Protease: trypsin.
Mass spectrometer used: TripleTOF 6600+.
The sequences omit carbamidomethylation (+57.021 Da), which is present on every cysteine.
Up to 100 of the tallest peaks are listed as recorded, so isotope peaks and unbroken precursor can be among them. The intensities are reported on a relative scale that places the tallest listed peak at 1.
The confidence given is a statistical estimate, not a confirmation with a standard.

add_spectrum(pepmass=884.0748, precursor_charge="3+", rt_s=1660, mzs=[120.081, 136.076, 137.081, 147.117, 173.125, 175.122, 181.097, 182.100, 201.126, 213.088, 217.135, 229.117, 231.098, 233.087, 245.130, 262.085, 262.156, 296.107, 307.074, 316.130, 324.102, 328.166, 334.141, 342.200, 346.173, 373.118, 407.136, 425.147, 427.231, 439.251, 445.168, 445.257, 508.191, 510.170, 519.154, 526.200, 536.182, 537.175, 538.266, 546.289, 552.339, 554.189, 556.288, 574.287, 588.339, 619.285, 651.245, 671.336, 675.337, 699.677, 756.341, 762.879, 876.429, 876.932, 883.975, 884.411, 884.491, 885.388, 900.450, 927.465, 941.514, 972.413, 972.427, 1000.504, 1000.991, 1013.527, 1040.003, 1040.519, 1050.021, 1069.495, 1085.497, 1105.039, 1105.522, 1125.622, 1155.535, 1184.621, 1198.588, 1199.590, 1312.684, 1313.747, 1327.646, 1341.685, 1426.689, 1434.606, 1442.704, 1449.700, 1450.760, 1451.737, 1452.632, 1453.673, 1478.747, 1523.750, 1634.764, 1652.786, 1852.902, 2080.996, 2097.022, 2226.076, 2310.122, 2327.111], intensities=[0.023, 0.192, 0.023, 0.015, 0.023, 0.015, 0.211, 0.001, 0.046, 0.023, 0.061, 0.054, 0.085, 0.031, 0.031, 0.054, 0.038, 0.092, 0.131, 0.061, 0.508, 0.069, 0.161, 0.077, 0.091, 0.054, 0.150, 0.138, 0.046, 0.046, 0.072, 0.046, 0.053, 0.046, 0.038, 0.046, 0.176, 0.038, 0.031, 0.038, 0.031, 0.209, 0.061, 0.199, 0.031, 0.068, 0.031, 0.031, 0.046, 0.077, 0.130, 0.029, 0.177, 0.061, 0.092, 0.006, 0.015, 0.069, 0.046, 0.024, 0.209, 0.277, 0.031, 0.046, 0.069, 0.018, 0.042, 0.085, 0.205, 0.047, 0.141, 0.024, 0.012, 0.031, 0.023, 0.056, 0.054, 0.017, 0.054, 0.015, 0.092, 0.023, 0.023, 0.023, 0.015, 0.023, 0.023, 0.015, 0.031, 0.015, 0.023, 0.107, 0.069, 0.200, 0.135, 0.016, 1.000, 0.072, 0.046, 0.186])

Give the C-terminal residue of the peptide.
Residue: arginine (R).

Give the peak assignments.
- 175.122: y1
- 262.156: y2
- 619.285: y5
- 756.341: y6
- 972.413: y8
- 1085.497: y9
- 1198.588: y10
- 1327.646: y11
- 1426.689: y12
- 1523.750: y13
- 1652.786: y14
- 876.429: y15(2+)
- 1852.902: y16
- 1000.504: y17(2+)
- 2097.022: y18
- 2226.076: y19
- 2327.111: y20
- 324.102: b2
- 425.147: b3
- 554.189: b4
- 651.245: b5
- 1452.632: b12
- 1634.764: y14-H2O
- 1040.003: y18-H2O(2+)
- 1040.519: y18-NH3(2+)
- 1105.039: y19-NH3(2+)
- 2310.122: y20-NH3
- 1155.535: y20-NH3(2+)
- 407.136: b3-H2O
- 536.182: b4-H2O
- 1434.606: b12-H2O
- 296.107: a2
- 526.200: a4
- 201.126: int(TV)
- 213.088: int(TE-H2O)
- 217.135: int(PF-CO)
- 229.117: int(VE)
- 231.098: int(TE)
- 245.130: int(PF)
- 262.085: int(CT)
- 342.200: int(VEI)
- 445.168: int(NNES)
- 552.339: int(PVEII)
- 574.287: int(PFTVE)
- 671.336: int(PFTVEP)
- 120.081: imm. F
- 136.076: imm. Y
- 876.932: y15(2+) M+1
- 1199.590: y10 M+1

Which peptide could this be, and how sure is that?
1. YCTEPFTVEPVEIISEHNNESR	0.99

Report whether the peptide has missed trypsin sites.
The peptide contains none.

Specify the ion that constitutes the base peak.
At m/z 2097.022: y18, corresponding to the last 18 residues (PFTVEPVEIISEHNNESR), charge 1+.